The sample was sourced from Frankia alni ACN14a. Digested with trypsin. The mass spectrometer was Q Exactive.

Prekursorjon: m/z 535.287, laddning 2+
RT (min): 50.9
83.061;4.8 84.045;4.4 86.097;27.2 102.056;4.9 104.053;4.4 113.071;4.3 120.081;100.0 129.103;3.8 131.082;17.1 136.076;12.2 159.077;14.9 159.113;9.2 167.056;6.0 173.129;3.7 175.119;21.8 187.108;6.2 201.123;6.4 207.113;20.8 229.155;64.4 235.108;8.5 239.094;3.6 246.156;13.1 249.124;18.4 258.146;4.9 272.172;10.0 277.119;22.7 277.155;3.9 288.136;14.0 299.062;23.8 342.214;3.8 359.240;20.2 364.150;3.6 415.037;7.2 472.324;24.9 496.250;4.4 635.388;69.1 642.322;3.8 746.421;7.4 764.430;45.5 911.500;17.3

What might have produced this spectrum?
ASFEYLLAR, near certain

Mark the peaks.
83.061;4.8 [n/a] 84.045;4.4 [imm(E-H2O)] 86.097;27.2 [imm(L/I)] 102.056;4.9 [imm(E)] 104.053;4.4 [n/a] 113.071;4.3 [n/a] 120.081;100.0 [imm(F)] 129.103;3.8 [n/a] 131.082;17.1 [a2] 136.076;12.2 [imm(Y)] 159.077;14.9 [b2] 159.113;9.2 [n/a] 167.056;6.0 [n/a] 173.129;3.7 [n/a] 175.119;21.8 [y1] 187.108;6.2 [n/a] 201.123;6.4 [n/a] 207.113;20.8 [SF-CO internal] 229.155;64.4 [n/a] 235.108;8.5 [SF internal] 239.094;3.6 [n/a] 246.156;13.1 [y2] 249.124;18.4 [FE-CO internal] 258.146;4.9 [n/a] 272.172;10.0 [n/a] 277.119;22.7 [FE internal] 277.155;3.9 [YL internal] 288.136;14.0 [b3-H2O] 299.062;23.8 [n/a] 342.214;3.8 [y3-NH3] 359.240;20.2 [y3] 364.150;3.6 [SFE internal] 415.037;7.2 [n/a] 472.324;24.9 [y4] 496.250;4.4 [n/a] 635.388;69.1 [y5] 642.322;3.8 [n/a] 746.421;7.4 [y6-H2O] 764.430;45.5 [y6] 911.500;17.3 [y7]

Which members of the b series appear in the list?
b2.

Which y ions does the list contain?
y1, y2, y3, y4, y5, y6 and y7.

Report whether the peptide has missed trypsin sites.
None present.

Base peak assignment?
That's imm(F) at m/z 120.081, in other words the immonium ion of phenylalanine.